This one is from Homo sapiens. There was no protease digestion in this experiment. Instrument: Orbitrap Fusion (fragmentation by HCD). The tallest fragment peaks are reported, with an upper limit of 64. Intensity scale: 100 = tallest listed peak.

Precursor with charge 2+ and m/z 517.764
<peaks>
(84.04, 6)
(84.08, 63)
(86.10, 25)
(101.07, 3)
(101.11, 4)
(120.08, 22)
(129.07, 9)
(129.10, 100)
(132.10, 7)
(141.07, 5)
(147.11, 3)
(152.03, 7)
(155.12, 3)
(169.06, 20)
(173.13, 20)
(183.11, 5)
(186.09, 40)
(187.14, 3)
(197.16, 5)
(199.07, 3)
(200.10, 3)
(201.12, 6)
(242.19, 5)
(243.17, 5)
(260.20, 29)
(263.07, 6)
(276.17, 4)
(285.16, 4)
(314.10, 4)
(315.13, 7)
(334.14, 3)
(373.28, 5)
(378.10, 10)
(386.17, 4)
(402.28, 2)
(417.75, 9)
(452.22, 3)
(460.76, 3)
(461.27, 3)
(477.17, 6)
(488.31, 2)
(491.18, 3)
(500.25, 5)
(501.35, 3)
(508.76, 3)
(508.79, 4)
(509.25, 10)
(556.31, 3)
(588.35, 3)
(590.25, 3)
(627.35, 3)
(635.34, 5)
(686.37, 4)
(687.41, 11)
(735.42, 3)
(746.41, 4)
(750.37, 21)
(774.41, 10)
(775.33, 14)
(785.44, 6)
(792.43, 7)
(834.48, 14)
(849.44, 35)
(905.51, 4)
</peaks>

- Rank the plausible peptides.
  1. GQVDM(+15.99)DIKL: 99%

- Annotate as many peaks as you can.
  84.04 imm. Q-NH3; 84.08 imm. K-NH3; 86.10 imm. L/I; 101.07 imm. Q; 101.11 imm. K; 132.10 y1; 169.06 b2-NH3; 186.09 b2; 243.17 y2-NH3; 260.20 y2; 285.16 b3; 373.28 y3; 378.10 internal DM(+15.99)D; 452.22 b8(2+); 477.17 internal VDM(+15.99)D; 488.31 y4; 491.18 internal DM(+15.99)DI; 508.76 parent-H2O(2+); 509.25 parent-NH3(2+); 635.34 y5; 686.37 y6-CH4SO; 750.37 y6; 775.33 b7; 785.44 y7-CH4SO; 849.44 y7
Probably co-isolated: KLAQDAFKI, charge 2, m/z 517.31; its peaks: 242.19 b2; 556.31 b5; 627.35 b6; 774.41 b7; 792.43 y7; 905.51 y8